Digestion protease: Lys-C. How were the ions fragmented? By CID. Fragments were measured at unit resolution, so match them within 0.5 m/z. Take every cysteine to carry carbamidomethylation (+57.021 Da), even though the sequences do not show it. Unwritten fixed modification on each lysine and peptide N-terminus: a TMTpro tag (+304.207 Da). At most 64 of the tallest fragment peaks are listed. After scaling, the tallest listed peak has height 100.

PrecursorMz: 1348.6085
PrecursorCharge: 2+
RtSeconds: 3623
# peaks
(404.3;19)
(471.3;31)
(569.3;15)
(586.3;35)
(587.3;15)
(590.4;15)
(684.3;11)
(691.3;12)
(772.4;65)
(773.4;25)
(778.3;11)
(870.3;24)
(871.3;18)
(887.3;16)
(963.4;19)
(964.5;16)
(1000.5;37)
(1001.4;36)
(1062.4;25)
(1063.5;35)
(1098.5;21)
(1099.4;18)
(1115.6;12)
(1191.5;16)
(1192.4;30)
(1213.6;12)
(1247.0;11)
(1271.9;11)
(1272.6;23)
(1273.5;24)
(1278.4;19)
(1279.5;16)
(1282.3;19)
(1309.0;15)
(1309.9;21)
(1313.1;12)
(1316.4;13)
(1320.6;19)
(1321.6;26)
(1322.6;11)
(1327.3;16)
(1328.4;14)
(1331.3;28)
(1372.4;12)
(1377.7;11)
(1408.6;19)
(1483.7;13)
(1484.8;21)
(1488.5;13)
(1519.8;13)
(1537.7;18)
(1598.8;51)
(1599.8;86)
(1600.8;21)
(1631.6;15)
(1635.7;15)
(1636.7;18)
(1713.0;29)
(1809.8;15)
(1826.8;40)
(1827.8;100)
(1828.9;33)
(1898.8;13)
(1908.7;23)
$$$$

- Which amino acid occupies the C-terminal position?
  That is arginine (R).

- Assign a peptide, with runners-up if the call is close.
  1) VWTSGQVEEYDLDADDINS[Phospho]R (0.99)

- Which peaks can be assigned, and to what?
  [(404.3, "b1"), (471.3, "y4-H3PO4"), (569.3, "y4"), (586.3, "y5-H3PO4"), (587.3, "y5-H3PO4 iso1"), (590.4, "b2"), (684.3, "y5"), (691.3, "b3"), (772.4, "y7-H3PO4"), (773.4, "y7-H3PO4 iso1"), (778.3, "b4"), (870.3, "y7"), (887.3, "y8-H3PO4"), (963.4, "b6"), (1000.5, "y9-H3PO4"), (1098.5, "y9"), (1099.4, "y9 iso1"), (1115.6, "y10-H3PO4"), (1191.5, "b8"), (1320.6, "b9"), (1483.7, "b10"), (1488.5, "y12-NH3"), (1598.8, "b11"), (1635.7, "y14-H3PO4"), (1636.7, "y14-H3PO4 iso1"), (1809.8, "b13-NH3"), (1826.8, "b13")]

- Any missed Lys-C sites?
  It has none.